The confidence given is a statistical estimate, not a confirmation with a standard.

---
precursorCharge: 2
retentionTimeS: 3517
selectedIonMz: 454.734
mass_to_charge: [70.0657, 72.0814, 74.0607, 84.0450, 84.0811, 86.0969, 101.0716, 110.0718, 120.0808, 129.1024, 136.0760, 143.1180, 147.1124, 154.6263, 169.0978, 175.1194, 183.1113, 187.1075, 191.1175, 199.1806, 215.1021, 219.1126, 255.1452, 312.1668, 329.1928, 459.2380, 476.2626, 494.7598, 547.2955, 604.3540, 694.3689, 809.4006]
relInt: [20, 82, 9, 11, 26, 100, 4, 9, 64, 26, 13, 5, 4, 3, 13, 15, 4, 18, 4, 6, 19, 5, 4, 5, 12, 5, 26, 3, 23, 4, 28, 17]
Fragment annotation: 175.1194 y1 | 329.1928 y3 | 476.2626 y4 | 547.2955 y5 | 694.3689 y6 | 809.4006 y7 | 215.1021 b2 | 255.1452 y2-NH3 | 312.1668 y3-NH3 | 459.2380 y4-NH3 | 187.1075 a2 | 191.1175 internal-FA-CO | 219.1126 internal-FA | 70.0657 imm(P) | 72.0814 imm(V) | 120.0808 imm(F)
Match: VDFAFGPR
Reliability: 0.99
Alternative assignments: none
Modifications: none; Calculated monoisotopic mass: 907.4552 Da; Cleavages seen: 6 of 7; Protein: Glutamate synthase large subunit (gltB, A0AAX1K0V6); Protein positions: 757-764; Neutral mass: 907.453 Da; Residues the ladder does not order: G6-P7

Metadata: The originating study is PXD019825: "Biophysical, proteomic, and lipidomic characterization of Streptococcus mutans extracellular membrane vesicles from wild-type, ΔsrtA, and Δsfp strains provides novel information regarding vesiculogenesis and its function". Organism: Streptococcus mutans serotype C. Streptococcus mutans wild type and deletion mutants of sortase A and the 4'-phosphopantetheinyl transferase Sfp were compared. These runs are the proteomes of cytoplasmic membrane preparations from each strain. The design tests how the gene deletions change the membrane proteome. Sample conditions: material: cytoplasmic membrane; medium: Terleckyj defined medium; genotype: srtA deletion. Protease: trypsin. Instrument | Q Exactive HF.